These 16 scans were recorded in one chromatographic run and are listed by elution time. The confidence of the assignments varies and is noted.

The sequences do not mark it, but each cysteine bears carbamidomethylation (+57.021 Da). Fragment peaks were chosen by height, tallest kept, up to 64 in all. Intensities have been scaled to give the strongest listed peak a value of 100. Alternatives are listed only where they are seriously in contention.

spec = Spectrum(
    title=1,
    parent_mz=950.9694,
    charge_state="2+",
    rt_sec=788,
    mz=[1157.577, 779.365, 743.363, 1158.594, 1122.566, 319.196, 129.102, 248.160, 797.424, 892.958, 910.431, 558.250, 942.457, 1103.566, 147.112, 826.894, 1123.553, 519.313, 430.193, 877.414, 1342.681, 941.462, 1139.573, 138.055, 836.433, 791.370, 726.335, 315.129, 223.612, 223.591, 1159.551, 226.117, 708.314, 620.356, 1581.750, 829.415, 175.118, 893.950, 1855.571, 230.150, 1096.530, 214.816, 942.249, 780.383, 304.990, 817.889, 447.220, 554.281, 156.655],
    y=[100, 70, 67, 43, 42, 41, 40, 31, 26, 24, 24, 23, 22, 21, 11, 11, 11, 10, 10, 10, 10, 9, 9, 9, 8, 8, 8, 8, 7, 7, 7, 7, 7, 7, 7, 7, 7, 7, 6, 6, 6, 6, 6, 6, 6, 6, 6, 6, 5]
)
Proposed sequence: DKGEQGKPSHSETSLATK isolated at M+1 (high, 99%)
Interpreted peaks: y1 at 147.112 | y2 at 248.160 | y3 at 319.196 | y5 at 519.313 | y6 at 620.356 | y8 at 836.433 | y11 at 1157.577 | y13 at 1342.681 | y17²⁺ at 892.958 | b4 at 430.193 | b5 at 558.250 | b7 at 743.363 | b15 at 1581.750 | b15²⁺ at 791.370 | b16²⁺ at 826.894 | b17²⁺ at 877.414 | y1-H2O at 129.102 | y2-H2O at 230.150 | y11-H2O at 1139.573 | b2-H2O at 226.117 | b7-NH3 at 726.335 | b9-NH3 at 910.431 | b16-H2O²⁺ at 817.889 | precursor-H2O²⁺ at 941.462 | internal GEQ at 315.129

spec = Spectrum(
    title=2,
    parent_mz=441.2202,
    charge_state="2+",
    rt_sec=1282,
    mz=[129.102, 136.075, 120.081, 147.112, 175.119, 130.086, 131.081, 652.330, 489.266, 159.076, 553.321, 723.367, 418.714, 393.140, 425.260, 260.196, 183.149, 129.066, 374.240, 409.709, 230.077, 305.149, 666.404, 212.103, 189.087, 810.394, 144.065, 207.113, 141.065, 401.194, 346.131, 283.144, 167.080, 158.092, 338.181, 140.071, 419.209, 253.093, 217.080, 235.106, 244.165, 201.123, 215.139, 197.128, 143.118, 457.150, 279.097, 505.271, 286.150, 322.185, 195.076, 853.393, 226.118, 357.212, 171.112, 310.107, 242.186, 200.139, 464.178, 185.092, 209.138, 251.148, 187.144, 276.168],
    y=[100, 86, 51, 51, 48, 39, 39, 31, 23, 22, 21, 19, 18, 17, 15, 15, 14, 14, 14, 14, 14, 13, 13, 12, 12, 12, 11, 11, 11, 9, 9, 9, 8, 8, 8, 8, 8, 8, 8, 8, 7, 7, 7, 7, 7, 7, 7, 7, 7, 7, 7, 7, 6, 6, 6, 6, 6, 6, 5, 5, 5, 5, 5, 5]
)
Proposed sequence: ASAYN(deam)NLK (fairly high, 95%)
Interpreted peaks: y1 at 147.112 | y2 at 260.196 | y3 at 374.240 | y4 at 489.266 | y5 at 652.330 | y6 at 723.367 | y7 at 810.394 | b2 at 159.076 | y1-H2O at 129.102 | y1-NH3 at 130.086 | y2-H2O at 242.186 | y3-NH3 at 357.212 | b2-H2O at 141.065 | b3-H2O at 212.103 | a2 at 131.081 | internal YN(deam)N at 393.140 | internal AYN(deam)N at 464.178 | imm(Y) at 136.075

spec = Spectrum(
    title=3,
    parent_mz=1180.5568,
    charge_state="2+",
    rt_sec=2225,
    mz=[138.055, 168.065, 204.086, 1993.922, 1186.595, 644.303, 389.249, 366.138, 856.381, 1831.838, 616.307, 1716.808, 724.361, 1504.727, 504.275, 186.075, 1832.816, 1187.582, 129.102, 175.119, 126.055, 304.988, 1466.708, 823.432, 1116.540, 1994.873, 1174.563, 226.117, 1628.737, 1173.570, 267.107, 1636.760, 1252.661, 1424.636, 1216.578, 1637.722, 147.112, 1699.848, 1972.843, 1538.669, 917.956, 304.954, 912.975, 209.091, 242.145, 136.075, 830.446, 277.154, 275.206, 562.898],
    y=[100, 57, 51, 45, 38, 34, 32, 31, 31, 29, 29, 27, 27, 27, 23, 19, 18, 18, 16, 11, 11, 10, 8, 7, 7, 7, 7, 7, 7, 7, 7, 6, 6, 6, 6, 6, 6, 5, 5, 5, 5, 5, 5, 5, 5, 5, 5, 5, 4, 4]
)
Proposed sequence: YLTEHPDPNNENIVGYN(deam)NKK (fairly high, 95%)
Interpreted peaks: y1 at 147.112 | y2 at 275.206 | y3 at 389.249 | y4 at 504.275 | y6 at 724.361 | y7 at 823.432 | y13 at 1504.727 | y15 at 1716.808 | b2 at 277.154 | b5 at 644.303 | b7 at 856.381 | b14 at 1636.760 | y1-H2O at 129.102 | a5 at 616.307 | imm(Y) at 136.075

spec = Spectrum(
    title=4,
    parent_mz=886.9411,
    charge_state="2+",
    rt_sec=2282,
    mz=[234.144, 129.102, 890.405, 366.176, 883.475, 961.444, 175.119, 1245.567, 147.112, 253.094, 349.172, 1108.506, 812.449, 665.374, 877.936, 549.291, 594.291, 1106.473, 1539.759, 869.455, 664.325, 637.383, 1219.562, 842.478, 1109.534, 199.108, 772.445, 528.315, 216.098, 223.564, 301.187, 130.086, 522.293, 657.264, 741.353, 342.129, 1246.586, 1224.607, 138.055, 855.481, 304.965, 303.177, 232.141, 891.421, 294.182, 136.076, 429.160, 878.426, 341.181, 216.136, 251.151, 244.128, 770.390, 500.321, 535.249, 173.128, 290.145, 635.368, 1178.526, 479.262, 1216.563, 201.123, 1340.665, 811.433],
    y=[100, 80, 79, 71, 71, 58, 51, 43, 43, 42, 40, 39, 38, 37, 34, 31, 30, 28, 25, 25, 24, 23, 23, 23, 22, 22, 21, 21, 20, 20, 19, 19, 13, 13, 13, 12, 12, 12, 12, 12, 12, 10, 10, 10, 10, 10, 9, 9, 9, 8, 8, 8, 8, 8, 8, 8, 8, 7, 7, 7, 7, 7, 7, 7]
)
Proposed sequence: KASQLHFAPEDSLN(deam)SK (high, 99%)
Interpreted peaks: y1 at 147.112 | y2 at 234.144 | y3 at 349.172 | y5 at 549.291 | y6 at 664.325 | y8 at 890.405 | y9 at 961.444 | y10 at 1108.506 | y11 at 1245.567 | b5 at 528.315 | b6 at 665.374 | b7 at 812.449 | b8 at 883.475 | b11 at 1224.607 | b14 at 1539.759 | b14²⁺ at 770.390 | y1-H2O at 129.102 | y1-NH3 at 130.086 | y2-H2O at 216.136 | y12-H2O at 1340.665 | a5 at 500.321 | a6 at 637.383 | a8 at 855.481 | precursor-H2O²⁺ at 877.936 | precursor-NH3²⁺ at 878.426 | internal SL-CO at 173.128 | internal SL at 201.123 | internal SQ at 216.098 | internal LH at 251.151 | internal PED at 342.129 | internal PEDS at 429.160

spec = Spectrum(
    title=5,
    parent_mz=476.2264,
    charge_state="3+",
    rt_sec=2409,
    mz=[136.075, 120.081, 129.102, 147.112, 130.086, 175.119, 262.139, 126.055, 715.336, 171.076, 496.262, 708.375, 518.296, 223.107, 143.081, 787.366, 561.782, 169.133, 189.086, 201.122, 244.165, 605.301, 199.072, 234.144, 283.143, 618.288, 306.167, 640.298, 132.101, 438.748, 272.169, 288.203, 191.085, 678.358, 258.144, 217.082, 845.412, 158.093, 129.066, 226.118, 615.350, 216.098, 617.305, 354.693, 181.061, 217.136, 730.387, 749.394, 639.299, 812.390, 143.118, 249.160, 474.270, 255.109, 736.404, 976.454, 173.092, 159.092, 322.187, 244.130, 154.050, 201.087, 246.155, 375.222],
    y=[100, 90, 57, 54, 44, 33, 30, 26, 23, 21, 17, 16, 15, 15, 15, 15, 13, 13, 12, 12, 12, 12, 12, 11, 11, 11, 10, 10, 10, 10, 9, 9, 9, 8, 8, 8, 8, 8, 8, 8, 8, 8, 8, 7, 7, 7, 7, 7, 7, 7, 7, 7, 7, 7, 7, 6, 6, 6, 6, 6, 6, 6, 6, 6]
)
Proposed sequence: ESSMDRPTFLDK isolated at M+1 (high, 99%)
Interpreted peaks: y1 at 147.112 | y2 at 262.139 | y3 at 375.222 | y7²⁺ at 438.748 | y8²⁺ at 496.262 | y9²⁺ at 561.782 | y10²⁺ at 605.301 | b2 at 217.082 | y1-H2O at 129.102 | y1-NH3 at 130.086 | y2-H2O at 244.130 | y11-NH3²⁺ at 640.298 | b2-H2O at 199.072 | a2 at 189.086 | imm(F) at 120.081

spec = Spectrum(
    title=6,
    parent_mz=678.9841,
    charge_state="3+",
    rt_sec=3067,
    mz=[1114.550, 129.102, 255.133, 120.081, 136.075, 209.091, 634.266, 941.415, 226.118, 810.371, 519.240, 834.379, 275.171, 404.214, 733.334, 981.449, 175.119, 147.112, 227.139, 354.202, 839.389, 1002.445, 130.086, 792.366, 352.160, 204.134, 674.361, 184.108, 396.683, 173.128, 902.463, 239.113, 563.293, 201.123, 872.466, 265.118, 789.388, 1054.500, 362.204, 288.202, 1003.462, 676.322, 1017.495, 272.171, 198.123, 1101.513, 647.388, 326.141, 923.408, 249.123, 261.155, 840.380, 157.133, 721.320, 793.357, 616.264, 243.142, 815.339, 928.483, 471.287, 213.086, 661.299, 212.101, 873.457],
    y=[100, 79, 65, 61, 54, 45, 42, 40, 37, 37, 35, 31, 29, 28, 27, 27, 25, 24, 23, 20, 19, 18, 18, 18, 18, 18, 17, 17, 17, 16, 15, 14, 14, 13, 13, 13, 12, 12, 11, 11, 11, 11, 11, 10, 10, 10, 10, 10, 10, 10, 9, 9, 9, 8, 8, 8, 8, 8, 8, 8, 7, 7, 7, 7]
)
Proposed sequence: THSPQTSAMLFTVDN(deam)EAGK (high, 99%)
Interpreted peaks: y1 at 147.112 | y2 at 204.134 | y3 at 275.171 | y4 at 404.214 | y5 at 519.240 | y6 at 634.266 | y7 at 733.334 | y8 at 834.379 | y9 at 981.449 | b2 at 239.113 | b4²⁺ at 212.101 | b8 at 810.371 | b9 at 941.415 | b10 at 1054.500 | y1-H2O at 129.102 | y1-NH3 at 130.086 | b7-H2O at 721.320 | b8-H2O at 792.366 | b8-H2O²⁺ at 396.683 | b9-H2O at 923.408 | internal LFT at 362.204 | imm(F) at 120.081

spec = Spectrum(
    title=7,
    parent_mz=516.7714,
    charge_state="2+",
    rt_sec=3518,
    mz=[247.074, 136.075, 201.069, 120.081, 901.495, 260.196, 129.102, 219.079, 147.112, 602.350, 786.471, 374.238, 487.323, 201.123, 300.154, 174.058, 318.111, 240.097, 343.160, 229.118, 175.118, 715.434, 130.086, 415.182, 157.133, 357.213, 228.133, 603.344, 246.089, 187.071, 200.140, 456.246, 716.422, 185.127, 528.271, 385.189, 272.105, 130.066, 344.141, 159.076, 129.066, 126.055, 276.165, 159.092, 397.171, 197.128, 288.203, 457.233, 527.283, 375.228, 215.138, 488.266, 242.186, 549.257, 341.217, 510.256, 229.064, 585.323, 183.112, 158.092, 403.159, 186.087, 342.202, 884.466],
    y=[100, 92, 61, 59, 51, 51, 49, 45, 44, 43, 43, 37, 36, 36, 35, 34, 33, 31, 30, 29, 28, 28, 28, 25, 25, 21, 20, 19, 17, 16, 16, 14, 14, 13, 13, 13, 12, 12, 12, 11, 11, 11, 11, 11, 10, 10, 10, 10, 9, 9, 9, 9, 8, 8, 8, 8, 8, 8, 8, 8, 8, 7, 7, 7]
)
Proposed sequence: MN(deam)ALDLNLK (high, 99%)
Interpreted peaks: y1 at 147.112 | y2 at 260.196 | y3 at 374.238 | y4 at 487.323 | y5 at 602.350 | y6 at 715.434 | y7 at 786.471 | y8 at 901.495 | b2 at 247.074 | b3 at 318.111 | y1-H2O at 129.102 | y1-NH3 at 130.086 | y2-H2O at 242.186 | y3-NH3 at 357.213 | y5-NH3 at 585.323 | y8-NH3 at 884.466 | b2-H2O at 229.064 | a2 at 219.079 | internal N(deam)AL at 300.154 | internal LNL at 341.217 | internal LDL at 342.202 | internal DLN at 343.160 | internal N(deam)ALD at 415.182 | internal LDLN at 456.246

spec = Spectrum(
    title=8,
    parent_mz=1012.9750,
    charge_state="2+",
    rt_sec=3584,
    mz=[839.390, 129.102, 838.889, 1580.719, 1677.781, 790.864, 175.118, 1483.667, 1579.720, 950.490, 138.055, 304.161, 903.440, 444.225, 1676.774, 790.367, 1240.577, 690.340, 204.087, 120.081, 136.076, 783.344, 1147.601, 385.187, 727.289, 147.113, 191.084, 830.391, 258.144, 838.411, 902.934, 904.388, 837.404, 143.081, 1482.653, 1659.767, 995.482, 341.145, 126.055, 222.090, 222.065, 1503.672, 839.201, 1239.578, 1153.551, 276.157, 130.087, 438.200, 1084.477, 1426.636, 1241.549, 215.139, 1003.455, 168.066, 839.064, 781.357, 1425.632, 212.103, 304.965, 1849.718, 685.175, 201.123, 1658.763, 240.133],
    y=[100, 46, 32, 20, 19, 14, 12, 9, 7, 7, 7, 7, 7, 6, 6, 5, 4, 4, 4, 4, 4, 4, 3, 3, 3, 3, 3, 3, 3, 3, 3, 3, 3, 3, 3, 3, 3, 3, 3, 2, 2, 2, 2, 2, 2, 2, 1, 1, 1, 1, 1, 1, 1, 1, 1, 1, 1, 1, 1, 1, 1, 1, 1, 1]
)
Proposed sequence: SMKPPGGESSDLFGSLEER isolated at M+2 (high, 99%)
Interpreted peaks: y1 at 175.118 | y2 at 304.161 | y6 at 690.340 | y7 at 837.404 | y8 at 950.490 | y11 at 1239.578 | y13 at 1425.632 | y14 at 1482.653 | y15 at 1579.720 | y15²⁺ at 790.367 | y16 at 1676.774 | y16²⁺ at 838.889 | y17²⁺ at 902.934 | b4 at 444.225 | y15-H2O²⁺ at 781.357 | y16-H2O at 1658.763 | a2 at 191.084 | precursor-NH3²⁺ at 1003.455 | internal PGG at 212.103 | internal GSL-H2O at 240.133 | internal GSL at 258.144 | internal PGGE at 341.145 | internal PPGGE at 438.200 | imm(F) at 120.081 | y15²⁺ M+1 at 790.864 | y7 M+1 at 838.411 | y16²⁺ M+1 at 839.390 | y17²⁺ M+1 at 903.440 | y11 M+1 at 1240.577 | y13 M+1 at 1426.636 | y14 M+1 at 1483.667 | y15 M+1 at 1580.719 | y16-H2O M+1 at 1659.767 | y16 M+1 at 1677.781

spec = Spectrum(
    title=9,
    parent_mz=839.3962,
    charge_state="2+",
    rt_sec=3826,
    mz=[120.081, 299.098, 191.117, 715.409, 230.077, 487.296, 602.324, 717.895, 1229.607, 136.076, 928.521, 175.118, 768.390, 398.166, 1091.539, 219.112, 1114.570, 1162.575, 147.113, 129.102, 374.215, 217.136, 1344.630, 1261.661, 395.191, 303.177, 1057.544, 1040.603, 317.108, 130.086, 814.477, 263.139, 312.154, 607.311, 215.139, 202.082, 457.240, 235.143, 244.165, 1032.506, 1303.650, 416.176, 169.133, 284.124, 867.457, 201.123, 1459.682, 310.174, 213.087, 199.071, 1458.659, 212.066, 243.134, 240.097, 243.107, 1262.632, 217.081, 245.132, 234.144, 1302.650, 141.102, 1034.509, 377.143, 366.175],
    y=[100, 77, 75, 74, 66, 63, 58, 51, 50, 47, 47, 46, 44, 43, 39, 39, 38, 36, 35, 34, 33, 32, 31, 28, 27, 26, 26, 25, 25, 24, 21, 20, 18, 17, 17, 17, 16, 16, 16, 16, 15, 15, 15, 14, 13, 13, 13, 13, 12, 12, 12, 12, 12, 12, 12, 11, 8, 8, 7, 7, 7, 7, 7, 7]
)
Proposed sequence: AFNDN(deam)GENVLDLAQR isolated at M+1 (fairly high, 90%)
Interpreted peaks: y1 at 175.118 | y2 at 303.177 | y3 at 374.215 | y4 at 487.296 | y5 at 602.324 | y6 at 715.409 | y7 at 814.477 | y8 at 928.521 | y9 at 1057.544 | y10 at 1114.570 | y11 at 1229.607 | y12 at 1344.630 | y13 at 1458.659 | b2 at 219.112 | a2 at 191.117 | internal ND-CO at 202.082 | internal ND at 230.077 | internal FND at 377.143 | imm(F) at 120.081

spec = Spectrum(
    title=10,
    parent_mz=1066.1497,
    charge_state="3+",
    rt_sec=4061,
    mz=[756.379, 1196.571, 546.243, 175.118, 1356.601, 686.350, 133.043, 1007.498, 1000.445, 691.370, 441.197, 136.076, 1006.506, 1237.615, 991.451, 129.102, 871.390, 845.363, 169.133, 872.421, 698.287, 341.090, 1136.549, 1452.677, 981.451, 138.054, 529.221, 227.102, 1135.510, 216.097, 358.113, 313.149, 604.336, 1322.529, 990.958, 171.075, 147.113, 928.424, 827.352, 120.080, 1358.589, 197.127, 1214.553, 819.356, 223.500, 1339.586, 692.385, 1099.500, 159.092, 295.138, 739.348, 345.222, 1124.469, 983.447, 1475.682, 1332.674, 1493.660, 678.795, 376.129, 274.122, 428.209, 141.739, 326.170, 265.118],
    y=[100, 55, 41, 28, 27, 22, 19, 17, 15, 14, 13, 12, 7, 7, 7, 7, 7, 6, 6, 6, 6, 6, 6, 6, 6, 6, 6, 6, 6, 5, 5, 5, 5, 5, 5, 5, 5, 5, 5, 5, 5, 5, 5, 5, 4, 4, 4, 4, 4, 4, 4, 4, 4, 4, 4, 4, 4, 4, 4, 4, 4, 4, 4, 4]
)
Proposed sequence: QSCPELQHTAADGLESICPVEDPLPGGCR isolated at M+3 (fairly high, 90%)
Interpreted peaks: y1 at 175.118 | y5 at 546.243 | y7 at 756.379 | y9 at 1000.445 | y10 at 1099.500 | y11 at 1196.571 | y12 at 1356.601 | y12²⁺ at 678.795 | y17²⁺ at 928.424 | b2 at 216.097 | b3 at 376.129 | b15²⁺ at 819.356 | y5-NH3 at 529.221 | y5-NH3²⁺ at 265.118 | y7-NH3 at 739.348 | y12-NH3 at 1339.586 | y13-NH3 at 1452.677 | b3-H2O at 358.113 | b6-NH3 at 698.287 | internal PV-CO at 169.133 | internal PV at 197.127 | internal PE at 227.102 | internal IC at 274.122 | internal PVE at 326.170 | internal PVED at 441.197 | imm(C(cam)) at 133.043

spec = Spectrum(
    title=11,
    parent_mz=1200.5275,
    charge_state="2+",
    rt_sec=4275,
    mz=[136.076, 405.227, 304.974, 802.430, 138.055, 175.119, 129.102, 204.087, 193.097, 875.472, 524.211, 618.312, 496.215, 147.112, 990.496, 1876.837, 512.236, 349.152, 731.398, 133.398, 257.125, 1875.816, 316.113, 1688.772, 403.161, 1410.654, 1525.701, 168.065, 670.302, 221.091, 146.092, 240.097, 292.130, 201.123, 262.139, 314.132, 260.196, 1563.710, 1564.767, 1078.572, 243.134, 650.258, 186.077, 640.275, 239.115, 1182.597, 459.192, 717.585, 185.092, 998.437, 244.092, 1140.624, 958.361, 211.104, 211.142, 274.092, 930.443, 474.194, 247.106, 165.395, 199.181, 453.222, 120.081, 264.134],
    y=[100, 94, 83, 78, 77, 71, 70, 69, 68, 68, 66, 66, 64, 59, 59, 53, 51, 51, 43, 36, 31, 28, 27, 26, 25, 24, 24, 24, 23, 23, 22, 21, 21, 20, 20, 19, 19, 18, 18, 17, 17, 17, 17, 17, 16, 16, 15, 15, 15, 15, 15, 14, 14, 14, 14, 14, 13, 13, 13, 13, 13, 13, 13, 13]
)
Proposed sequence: GYQQYAYDGCDYIALNEDLK isolated at M+1 (fairly high, 90%)
Interpreted peaks: y1 at 147.112 | y2 at 260.196 | y5 at 618.312 | y6 at 731.398 | y7 at 802.430 | y9 at 1078.572 | y12 at 1410.654 | y13 at 1525.701 | y14 at 1688.772 | b2 at 221.091 | b3 at 349.152 | b5 at 640.275 | y1-H2O at 129.102 | b4-H2O at 459.192 | a2 at 193.097 | imm(Y) at 136.076

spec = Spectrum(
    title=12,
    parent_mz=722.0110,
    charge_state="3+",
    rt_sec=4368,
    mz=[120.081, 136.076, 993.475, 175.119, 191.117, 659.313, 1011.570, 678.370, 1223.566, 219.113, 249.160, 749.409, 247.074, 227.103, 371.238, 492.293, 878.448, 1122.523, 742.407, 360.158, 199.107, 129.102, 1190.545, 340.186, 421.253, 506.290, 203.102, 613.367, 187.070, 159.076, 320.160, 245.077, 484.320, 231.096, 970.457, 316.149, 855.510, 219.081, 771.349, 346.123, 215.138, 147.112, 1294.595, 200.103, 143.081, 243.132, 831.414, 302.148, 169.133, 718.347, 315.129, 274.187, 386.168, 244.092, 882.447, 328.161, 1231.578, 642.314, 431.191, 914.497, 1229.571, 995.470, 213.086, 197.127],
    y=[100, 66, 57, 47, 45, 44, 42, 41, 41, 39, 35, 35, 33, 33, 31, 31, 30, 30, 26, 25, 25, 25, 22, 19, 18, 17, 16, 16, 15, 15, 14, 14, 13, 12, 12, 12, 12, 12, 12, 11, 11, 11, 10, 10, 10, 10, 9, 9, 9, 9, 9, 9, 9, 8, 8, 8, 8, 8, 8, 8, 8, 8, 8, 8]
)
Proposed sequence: YLPELMAEKDSLDPSFTHA (low, 45%)
Interpreted peaks: y3 at 328.161 | y6 at 659.313 | a2 at 249.160 | imm(F) at 120.081 | imm(Y) at 136.076

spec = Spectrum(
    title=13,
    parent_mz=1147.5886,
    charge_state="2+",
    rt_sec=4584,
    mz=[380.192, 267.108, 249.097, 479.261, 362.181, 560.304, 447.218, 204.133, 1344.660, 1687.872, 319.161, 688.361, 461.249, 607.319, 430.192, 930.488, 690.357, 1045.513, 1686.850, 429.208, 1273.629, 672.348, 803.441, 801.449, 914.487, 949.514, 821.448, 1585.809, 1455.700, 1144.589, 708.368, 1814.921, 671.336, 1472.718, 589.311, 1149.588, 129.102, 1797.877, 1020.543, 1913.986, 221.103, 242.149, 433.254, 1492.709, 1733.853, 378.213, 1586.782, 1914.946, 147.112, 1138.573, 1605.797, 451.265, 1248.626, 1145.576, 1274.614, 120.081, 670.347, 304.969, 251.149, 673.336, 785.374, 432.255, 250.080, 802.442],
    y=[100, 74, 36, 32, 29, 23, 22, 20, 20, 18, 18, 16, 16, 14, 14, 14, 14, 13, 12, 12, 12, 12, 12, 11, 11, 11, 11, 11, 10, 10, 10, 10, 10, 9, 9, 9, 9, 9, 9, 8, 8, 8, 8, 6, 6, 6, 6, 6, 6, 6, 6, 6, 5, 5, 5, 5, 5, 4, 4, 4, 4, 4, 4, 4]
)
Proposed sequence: EHLVQTLQAEVDELQIQDGK isolated at M+1 (high, 99%)
Interpreted peaks: y1 at 147.112 | y2 at 204.133 | y3 at 319.161 | y4 at 447.218 | y5 at 560.304 | y6 at 688.361 | y7 at 801.449 | y8 at 930.488 | y9 at 1045.513 | y10 at 1144.589 | y11 at 1273.629 | y12 at 1344.660 | y13 at 1472.718 | y14 at 1585.809 | y15 at 1686.850 | y16 at 1814.921 | y17 at 1913.986 | b2 at 267.108 | b3 at 380.192 | b4 at 479.261 | b5 at 607.319 | b6 at 708.368 | b7 at 821.448 | b8 at 949.514 | b9 at 1020.543 | b10 at 1149.588 | b13 at 1492.709 | b14 at 1605.797 | b15 at 1733.853 | y1-H2O at 129.102 | y4-H2O at 429.208 | y4-NH3 at 430.192 | y6-H2O at 670.347 | y6-NH3 at 671.336 | y13-NH3 at 1455.700 | y16-NH3 at 1797.877 | b2-H2O at 249.097 | b3-H2O at 362.181 | b4-H2O at 461.249 | b5-H2O at 589.311 | b6-H2O at 690.357 | b7-H2O at 803.441 | b12-H2O²⁺ at 673.336 | a4 at 451.265 | precursor-NH3²⁺ at 1138.573 | internal LQ at 242.149 | internal HL at 251.149

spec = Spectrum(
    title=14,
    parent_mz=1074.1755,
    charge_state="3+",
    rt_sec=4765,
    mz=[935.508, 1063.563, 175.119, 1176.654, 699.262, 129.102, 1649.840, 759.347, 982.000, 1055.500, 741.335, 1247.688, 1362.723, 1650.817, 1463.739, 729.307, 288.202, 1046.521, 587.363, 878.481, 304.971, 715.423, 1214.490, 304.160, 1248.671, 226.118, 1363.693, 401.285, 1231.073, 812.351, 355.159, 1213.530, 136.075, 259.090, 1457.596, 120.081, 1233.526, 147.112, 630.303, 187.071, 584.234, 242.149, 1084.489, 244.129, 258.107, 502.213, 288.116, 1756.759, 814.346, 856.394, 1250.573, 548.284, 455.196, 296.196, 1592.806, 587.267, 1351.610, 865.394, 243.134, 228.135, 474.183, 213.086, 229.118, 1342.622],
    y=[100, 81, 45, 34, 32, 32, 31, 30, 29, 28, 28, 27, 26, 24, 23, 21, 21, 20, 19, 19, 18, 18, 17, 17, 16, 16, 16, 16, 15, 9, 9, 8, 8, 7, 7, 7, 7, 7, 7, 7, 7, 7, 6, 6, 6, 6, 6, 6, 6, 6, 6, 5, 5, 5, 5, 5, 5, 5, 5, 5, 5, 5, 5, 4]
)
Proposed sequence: DKEEKEPPMEEDIGETDALQGYQWLLR isolated at M+1 (high, 99%)
Interpreted peaks: y1 at 175.119 | y2 at 288.202 | y3 at 401.285 | y4 at 587.363 | y5 at 715.423 | y6 at 878.481 | y7 at 935.508 | y8 at 1063.563 | y9 at 1176.654 | y10 at 1247.688 | y11 at 1362.723 | y12 at 1463.739 | y13 at 1592.806 | y14 at 1649.840 | y21²⁺ at 1231.073 | b2 at 244.129 | b4 at 502.213 | b5 at 630.303 | b6 at 759.347 | b7 at 856.394 | b9 at 1084.489 | b10 at 1213.530 | b12 at 1457.596 | b12²⁺ at 729.307 | b14²⁺ at 814.346 | b15 at 1756.759 | y8-NH3 at 1046.521 | b2-H2O at 226.118 | b3-H2O at 355.159 | b6-H2O at 741.335 | internal GE at 187.071 | internal DI at 229.118 | internal LQ at 242.149 | internal EE at 259.090 | internal GET at 288.116 | internal EPPM at 455.196 | internal PPMEE at 584.234 | internal PPMEED at 699.262 | imm(Y) at 136.075

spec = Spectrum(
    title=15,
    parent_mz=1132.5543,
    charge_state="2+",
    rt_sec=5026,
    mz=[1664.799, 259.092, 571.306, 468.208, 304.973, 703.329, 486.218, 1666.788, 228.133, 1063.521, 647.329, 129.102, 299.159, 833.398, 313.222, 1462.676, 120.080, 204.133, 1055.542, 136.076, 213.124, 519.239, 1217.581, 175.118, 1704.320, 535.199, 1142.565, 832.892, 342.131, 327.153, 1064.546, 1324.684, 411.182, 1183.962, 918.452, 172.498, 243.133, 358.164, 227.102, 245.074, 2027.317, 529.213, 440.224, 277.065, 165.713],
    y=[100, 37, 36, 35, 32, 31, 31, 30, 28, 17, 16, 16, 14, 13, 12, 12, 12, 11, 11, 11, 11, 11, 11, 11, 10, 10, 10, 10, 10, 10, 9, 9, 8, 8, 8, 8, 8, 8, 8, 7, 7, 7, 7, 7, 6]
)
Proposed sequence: EELGGLPEDFLSSLEKAEDGK isolated at M+1 (fairly high, 90%)
Interpreted peaks: y2 at 204.133 | y5 at 519.239 | y6 at 647.329 | y10 at 1063.521 | y15 at 1664.799 | y15²⁺ at 832.892 | b2 at 259.092 | b5 at 486.218 | y1-H2O at 129.102 | b4-H2O at 411.182 | b5-H2O at 468.208 | internal LGG at 228.133 | internal PED at 342.131 | imm(F) at 120.080 | y15²⁺ M+1 at 833.398

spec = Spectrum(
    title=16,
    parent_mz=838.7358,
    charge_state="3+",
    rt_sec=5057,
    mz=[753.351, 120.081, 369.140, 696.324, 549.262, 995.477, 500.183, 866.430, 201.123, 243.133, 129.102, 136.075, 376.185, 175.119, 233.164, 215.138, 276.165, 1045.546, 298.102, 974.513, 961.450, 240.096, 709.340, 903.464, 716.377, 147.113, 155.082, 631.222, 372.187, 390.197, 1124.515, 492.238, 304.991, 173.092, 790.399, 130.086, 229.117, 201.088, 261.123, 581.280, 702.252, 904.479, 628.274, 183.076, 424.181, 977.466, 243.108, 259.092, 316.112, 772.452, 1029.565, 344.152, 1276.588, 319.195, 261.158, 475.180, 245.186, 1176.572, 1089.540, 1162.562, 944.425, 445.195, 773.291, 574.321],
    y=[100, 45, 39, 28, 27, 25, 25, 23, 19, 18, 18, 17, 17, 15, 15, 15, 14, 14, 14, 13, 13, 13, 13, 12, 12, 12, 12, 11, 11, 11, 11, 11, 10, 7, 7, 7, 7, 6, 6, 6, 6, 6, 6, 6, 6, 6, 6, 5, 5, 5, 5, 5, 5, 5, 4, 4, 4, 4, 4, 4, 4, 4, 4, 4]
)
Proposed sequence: FIDITNQEISDLEEIGFGSETR isolated at M+1 (high, 98%)
Interpreted peaks: y1 at 175.119 | y2 at 276.165 | y4 at 492.238 | y5 at 549.262 | y6 at 696.324 | y7 at 753.351 | y8 at 866.430 | y9 at 995.477 | y10 at 1124.515 | b2 at 261.158 | b3 at 376.185 | b8 at 961.450 | b11 at 1276.588 | y9-H2O at 977.466 | b8-NH3 at 944.425 | a2 at 233.164 | internal IS at 201.123 | internal IT at 215.138 | internal ID at 229.117 | internal NQ at 243.108 | internal EI at 243.133 | internal EE at 259.092 | internal TNQ at 344.152 | imm(F) at 120.081

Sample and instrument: The material is from Mus musculus. Recorded for this sample: material: male germ cells; time: round spermatids; fraction: fraction 1. Enzymatic digestion was performed using trypsin. The spectra come from Q Exactive HF, and fragmentation was by HCD.